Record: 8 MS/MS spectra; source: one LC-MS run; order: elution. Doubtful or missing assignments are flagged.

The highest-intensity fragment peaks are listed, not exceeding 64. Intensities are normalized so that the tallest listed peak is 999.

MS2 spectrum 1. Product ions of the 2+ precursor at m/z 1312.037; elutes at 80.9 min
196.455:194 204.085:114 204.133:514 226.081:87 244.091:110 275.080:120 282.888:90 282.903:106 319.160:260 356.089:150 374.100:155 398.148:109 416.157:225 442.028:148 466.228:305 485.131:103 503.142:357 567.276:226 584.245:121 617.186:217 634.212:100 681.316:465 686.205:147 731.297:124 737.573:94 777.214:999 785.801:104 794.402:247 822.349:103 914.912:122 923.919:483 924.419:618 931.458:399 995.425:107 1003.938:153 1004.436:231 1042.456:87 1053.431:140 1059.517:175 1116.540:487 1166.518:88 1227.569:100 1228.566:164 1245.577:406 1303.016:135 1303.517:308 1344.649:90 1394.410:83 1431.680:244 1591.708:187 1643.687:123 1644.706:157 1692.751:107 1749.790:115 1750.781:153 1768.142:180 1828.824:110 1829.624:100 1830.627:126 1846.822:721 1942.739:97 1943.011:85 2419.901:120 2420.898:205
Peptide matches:
#1 C(+39.99)TEENC(+57.02)PGTC(+57.02)SVEGGAHINTFDGK | likely, 70%
Peak labels: 777.214 [b6+] | 1846.822 [y18+] | 924.419 [y18++ isotope] | 204.133 [y2+] | 1116.540 [y11+] | 923.919 [y18++] | 681.316 [y6+] | 1245.577 [y12+] | 931.458 [y8+] | 503.142 [b4+] | 1303.517 [prec-NH3++] | 466.228 [y4+] | 319.160 [y3+] | 794.402 [y7+] | 1431.680 [y14+] | 1004.436 [y19++ isotope] | 567.276 [y5+] | 416.157 [int. C(+57.02)PGT] | 617.186 [b5+] | 2420.898 [b22+ isotope] | 1591.708 [y15+] | 1059.517 [y10+] | 374.100 [b3+] | 1750.781 [y17+ isotope] | 1003.938 [y19++] | 356.089 [b3-H2O+] | 1303.016 [prec-H2O++] | 914.912 [y18-H2O++] | 2419.901 [b22+] | 275.080 [int. NC(+57.02)] | 1749.790 [y17+] | 244.091 [int. EN] | 1828.824 [y18-H2O+] | 1692.751 [y16+] | 995.425 [y19-NH3++] | 485.131 [b4-H2O+] | 1227.569 [y12-H2O+] | 1942.739 [b18+] | 1344.649 [y13+] | 226.081 [int. EN-H2O]

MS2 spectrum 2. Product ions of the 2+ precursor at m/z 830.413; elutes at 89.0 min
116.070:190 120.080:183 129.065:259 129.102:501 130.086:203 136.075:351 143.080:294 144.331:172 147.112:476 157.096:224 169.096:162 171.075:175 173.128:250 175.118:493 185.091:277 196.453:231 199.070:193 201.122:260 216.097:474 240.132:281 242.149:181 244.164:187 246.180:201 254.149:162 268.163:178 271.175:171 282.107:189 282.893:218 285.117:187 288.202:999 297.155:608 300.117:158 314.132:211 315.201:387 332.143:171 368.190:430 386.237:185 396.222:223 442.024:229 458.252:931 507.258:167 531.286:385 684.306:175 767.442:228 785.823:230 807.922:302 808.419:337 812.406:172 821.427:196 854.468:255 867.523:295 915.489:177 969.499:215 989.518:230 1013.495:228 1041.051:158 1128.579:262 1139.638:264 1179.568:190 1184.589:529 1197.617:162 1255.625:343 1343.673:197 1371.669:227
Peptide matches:
#1 TNSTASQDSGGFFLVK as its M+1 isotope | probable, 90%
Bond coverage: 8 of 15; Protein: SH3-domain binding protein 1 (sh3bp1, A0A671UQA9)
Peak labels: 1184.589 [y11+] | 129.102 [y1-H2O+] | 147.112 [y1+] | 216.097 [b2+] | 1255.625 [y12+] | 854.468 [y8+] | 767.442 [y7+] | 969.499 [y9+] | 130.086 [y1-NH3+] | 246.180 [y2+] | 199.070 [b2-NH3+] | 285.117 [b3-H2O+] | 120.080 [imm. F]

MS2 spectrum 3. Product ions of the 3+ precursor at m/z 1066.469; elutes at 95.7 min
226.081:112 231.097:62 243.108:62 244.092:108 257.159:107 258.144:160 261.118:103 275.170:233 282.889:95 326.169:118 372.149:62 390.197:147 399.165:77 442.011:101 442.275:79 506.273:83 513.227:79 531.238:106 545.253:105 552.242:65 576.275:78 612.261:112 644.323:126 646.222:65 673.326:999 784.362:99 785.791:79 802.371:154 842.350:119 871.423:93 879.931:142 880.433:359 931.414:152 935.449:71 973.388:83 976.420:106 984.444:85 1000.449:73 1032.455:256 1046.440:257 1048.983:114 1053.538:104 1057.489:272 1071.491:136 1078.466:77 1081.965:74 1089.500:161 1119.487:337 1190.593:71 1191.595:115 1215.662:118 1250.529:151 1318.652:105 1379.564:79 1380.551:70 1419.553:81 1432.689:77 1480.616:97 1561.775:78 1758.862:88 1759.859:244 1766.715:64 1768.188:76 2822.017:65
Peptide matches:
#1 ISNTEVSESAAP(+15.99)VENGDTEMSTEEPWDQK as its M+1 isotope | confident, 98%
Bond coverage: 15 of 28; Protein: G1 to S phase transition 1, like (gspt1l, A0A671V5N6)
Peak labels: 673.326 [y5+] | 1119.487 [y9+] | 1032.455 [y8+] | 275.170 [y2+] | 1089.500 [b11+] | 258.144 [y2-NH3+] | 802.371 [y6+] | 931.414 [y7+] | 1250.529 [y10+] | 390.197 [y3+] | 1071.491 [b11-H2O+] | 644.323 [b6+] | 226.081 [int. EN-H2O] | 244.092 [int. EN] | 257.159 [y2-H2O+] | 545.253 [b5+] | 784.362 [y6-H2O+] | 1480.616 [y12+] | 1379.564 [y11+] | 513.227 [int. P(+15.99)VENG] | 576.275 [y4+] | 399.165 [int. PWD] | 1000.449 [b10-H2O+] | 1766.715 [y15+] | 231.097 [int. TE]

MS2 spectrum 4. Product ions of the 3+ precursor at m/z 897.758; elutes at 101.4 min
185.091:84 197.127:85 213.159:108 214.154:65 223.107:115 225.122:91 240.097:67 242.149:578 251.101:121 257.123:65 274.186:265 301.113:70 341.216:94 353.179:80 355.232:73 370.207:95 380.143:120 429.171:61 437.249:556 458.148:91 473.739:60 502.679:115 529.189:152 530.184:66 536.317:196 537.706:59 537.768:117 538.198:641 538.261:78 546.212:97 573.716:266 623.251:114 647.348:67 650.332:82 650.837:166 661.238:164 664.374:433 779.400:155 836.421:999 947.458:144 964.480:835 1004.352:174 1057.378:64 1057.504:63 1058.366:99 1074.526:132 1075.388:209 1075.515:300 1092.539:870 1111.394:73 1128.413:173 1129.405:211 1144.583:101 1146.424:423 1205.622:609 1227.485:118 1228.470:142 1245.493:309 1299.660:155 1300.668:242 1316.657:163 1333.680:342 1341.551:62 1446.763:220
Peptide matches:
#1 TGSDNADN(+0.98)GGNAAVLQLQQGDQVYVR | probable, 85%
#2 TGSDNADNGGN(+0.98)AAVLQLQQGDQVYVR | unlikely, 5%
Same sequence; the site is what is uncertain.
Bond coverage: 16 of 25; Protein: Complement C1q-like protein 4 (LOC115589661, A0A671VX03)
Peak labels for the first candidate: 836.421 [y7+] | 1092.539 [y9+] | 964.480 [y8+] | 1205.622 [y10+] | 242.149 [int. LQ] | 437.249 [y3+] | 664.374 [y5+] | 1146.424 [b13+] | 1333.680 [y11+] | 1245.493 [b14+] | 1075.515 [y9-NH3+] | 274.186 [y2+] | 1446.763 [y12+] | 1129.405 [b13-NH3+] | 1075.388 [b12+] | 536.317 [y4+] | 1004.352 [b11+] | 1128.413 [b13-H2O+] | 661.238 [b7+] | 1316.657 [y11-NH3+] | 779.400 [y6+] | 529.189 [b6-NH3+] | 947.458 [y8-NH3+] | 1228.470 [b14-NH3+] | 1074.526 [y9-H2O+] | 1227.485 [b14-H2O+] | 537.768 [y9-H2O++] | 213.159 [int. VL] | 1058.366 [b12-NH3+] | 546.212 [b6+] | 370.207 [int. QLQ] | 341.216 [int. VLQ] | 458.148 [b5-NH3+] | 538.261 [y9-NH3++] | 355.232 [int. LQL] | 301.113 [int. DNA] | 647.348 [y5-NH3+] | 257.123 [int. QQ] | 214.154 [int. LQ-CO] | 1057.378 [b12-H2O+] | 1341.551 [b15-NH3+] | 429.171 [int. QQGD] | 473.739 [y8-H2O++]

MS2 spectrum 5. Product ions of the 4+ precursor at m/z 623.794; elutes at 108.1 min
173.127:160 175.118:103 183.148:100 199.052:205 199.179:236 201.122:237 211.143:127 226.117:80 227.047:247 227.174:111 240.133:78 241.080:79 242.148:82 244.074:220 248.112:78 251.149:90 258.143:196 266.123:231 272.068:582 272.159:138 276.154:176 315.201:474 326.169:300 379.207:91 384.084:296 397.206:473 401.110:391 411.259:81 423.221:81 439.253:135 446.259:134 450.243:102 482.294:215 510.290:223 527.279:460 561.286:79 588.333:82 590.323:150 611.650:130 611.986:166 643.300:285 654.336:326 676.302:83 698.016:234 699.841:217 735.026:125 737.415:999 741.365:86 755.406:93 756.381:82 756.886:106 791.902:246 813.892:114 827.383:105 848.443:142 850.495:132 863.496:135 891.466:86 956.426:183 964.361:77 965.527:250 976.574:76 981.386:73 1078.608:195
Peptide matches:
#1 C(+57.02)Q(-17.03)EMGAHLAILSNKEEHDAVEK | likely, 75%
Peak labels: 272.068 [b2+] | 401.110 [b3+] | 654.336 [y18+++] | 384.084 [b3-NH3+] | 643.300 [y11++] | 791.902 [y14++] | 698.016 [y19+++] | 266.123 [int. GAH] | 244.074 [a2+] | 699.841 [y12++] | 258.143 [y2-H2O+] | 956.426 [y8+] | 276.154 [y2+] | 611.986 [y16+++ isotope] | 848.443 [y15++] | 446.259 [y4+] | 611.650 [y16+++] | 756.886 [y13++ isotope] | 827.383 [y7+] | 379.207 [int. GAHL] | 756.381 [y13++] | 561.286 [y5+] | 964.361 [b9-NH3+] | 981.386 [b9+]

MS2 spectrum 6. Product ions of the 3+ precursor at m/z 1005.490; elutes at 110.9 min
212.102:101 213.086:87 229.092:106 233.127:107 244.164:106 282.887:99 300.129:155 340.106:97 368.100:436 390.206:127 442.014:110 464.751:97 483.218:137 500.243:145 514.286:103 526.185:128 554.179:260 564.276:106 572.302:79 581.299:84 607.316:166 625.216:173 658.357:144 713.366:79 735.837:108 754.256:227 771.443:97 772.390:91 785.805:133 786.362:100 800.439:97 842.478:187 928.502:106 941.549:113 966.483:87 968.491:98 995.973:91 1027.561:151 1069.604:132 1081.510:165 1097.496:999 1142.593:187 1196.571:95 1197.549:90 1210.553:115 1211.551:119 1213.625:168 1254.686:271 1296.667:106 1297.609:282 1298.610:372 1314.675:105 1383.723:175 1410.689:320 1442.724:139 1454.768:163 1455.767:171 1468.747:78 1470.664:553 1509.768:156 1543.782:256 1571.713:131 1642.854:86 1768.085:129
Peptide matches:
#1 RPGLTFQQVDATQTPYEDASYQAALDK as its M+1 isotope | probable, 90%
Bond coverage: 11 of 26; Protein: eEF1A lysine and N-terminal methyltransferase (METTL13, A0A671UZ27)
Peak labels: 1470.664 [y13+] | 1543.782 [b14+] | 1142.593 [b10+] | 1213.625 [b11+] | 607.316 [b11++] | 1081.510 [y10+] | 1027.561 [b9+] | 1442.724 [b13+] | 1571.713 [y14+] | 1211.551 [y11+ isotope] | 1210.553 [y11+] | 735.837 [y13++] | 928.502 [b8+] | 1296.667 [b12-H2O+] | 1314.675 [b12+] | 514.286 [b9++] | 786.362 [y14++] | 464.751 [b8++] | 800.439 [b7+] | 772.390 [b14++] | 966.483 [y9+]

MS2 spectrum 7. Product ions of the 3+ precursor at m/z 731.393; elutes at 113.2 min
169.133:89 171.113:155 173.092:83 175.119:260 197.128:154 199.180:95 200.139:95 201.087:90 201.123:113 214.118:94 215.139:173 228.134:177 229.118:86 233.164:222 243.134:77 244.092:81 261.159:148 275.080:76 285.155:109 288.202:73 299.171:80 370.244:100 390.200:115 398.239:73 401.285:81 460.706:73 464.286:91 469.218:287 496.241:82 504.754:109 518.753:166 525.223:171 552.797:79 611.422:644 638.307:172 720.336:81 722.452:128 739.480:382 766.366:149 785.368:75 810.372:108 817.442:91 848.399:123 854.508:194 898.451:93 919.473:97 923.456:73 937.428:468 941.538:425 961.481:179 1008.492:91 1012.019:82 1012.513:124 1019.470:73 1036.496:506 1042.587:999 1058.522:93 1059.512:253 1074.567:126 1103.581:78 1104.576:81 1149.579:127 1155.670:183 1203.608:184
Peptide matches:
#1 C(+57.02)NLHIQGNVITSDQPILLR as its M+1 isotope | confident, 99%
Bond coverage: 14 of 18; Protein: Polymerase (DNA-directed), delta interacting protein 3 (poldip3, A0A671UKT3)
Peak labels: 1042.587 [y9+] | 611.422 [y5+] | 1036.496 [b9+] | 937.428 [b8+] | 941.538 [y8+] | 739.480 [y6+] | 469.218 [b8++] | 175.119 [y1+] | 854.508 [y7+] | 1155.670 [y10+] | 228.134 [int. NL] | 215.139 [int. IT] | 638.307 [b5+] | 525.223 [b4+] | 518.753 [b9++] | 197.128 [int. IT-H2O] | 766.366 [b6+] | 722.452 [y6-NH3+] | 1149.579 [b10+] | 370.244 [y6++] | 200.139 [int. NL-CO] | 214.118 [int. NV] | 244.092 [int. DQ] | 401.285 [y3+] | 299.171 [int. IQG] | 275.080 [b2+] | 1019.470 [b9-NH3+] | 288.202 [y2+] | 460.706 [b8-NH3++]

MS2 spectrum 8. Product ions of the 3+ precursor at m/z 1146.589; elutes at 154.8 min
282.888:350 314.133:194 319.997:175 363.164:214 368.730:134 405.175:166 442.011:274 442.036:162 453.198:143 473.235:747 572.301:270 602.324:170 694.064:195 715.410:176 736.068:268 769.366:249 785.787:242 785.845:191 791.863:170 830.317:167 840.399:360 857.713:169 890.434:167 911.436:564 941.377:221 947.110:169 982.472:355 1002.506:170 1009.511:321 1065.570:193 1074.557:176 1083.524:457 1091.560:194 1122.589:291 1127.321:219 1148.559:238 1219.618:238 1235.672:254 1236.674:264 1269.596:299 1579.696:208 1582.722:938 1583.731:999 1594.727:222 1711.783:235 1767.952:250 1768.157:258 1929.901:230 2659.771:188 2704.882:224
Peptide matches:
#1 IIPALANWEQVLYLTEPESWTAAAMYQATR as its M+1 isotope | probable, 85%
Bond coverage: 8 of 29; Protein: Bystin-like (BYSL, A0A671TME9)
Peak labels: 1583.731 [y14+ isotope] | 1582.722 [y14+] | 911.436 [y8+] | 1083.524 [y10+] | 840.399 [y7+] | 982.472 [y9+] | 1269.596 [y11+] | 1236.674 [b11+ isotope] | 1235.672 [b11+] | 769.366 [y6+] | 363.164 [int. YQA] | 314.133 [int. PES] | 791.863 [y14++]

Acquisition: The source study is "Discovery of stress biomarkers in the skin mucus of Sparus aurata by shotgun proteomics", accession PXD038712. The sample was taken from Sparus aurata. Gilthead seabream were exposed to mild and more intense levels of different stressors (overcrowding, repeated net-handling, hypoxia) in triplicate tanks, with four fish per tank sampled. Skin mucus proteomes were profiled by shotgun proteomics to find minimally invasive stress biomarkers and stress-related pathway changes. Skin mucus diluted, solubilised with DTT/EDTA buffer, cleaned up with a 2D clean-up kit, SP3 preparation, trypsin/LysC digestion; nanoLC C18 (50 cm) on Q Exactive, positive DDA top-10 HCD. Conditions of this sample: material: skin mucus; treatment: hypoxia. The protease used was trypsin. Recorded on Q Exactive.